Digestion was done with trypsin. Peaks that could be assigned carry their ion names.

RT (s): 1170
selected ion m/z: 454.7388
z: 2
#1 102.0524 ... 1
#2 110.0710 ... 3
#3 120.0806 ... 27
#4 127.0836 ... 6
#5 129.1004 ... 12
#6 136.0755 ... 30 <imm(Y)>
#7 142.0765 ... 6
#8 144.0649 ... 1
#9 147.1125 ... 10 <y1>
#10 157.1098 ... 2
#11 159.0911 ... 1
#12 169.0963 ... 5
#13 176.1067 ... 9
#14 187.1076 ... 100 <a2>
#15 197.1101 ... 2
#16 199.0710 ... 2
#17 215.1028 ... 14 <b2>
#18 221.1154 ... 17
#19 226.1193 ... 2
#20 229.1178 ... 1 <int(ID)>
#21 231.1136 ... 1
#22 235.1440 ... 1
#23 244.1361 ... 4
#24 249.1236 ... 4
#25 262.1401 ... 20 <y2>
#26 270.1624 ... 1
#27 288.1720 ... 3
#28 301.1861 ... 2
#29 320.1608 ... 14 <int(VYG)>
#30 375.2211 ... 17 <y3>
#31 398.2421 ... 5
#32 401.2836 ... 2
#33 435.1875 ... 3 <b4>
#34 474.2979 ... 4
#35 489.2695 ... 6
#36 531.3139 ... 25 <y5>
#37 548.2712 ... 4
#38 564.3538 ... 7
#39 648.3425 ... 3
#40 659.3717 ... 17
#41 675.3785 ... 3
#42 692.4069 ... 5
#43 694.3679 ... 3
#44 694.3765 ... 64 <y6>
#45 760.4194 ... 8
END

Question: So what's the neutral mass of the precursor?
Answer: First m/z − 1.00728, then × 2: 907.463 Da.

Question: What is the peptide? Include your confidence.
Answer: DVYGVIDK
Chance of being right: 0.99
Next best: none in contention

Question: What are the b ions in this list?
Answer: b2 and b4.

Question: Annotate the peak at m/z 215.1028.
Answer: That's b2 at m/z 215.1028, in other words the first 2 residues (DV), charge 1+.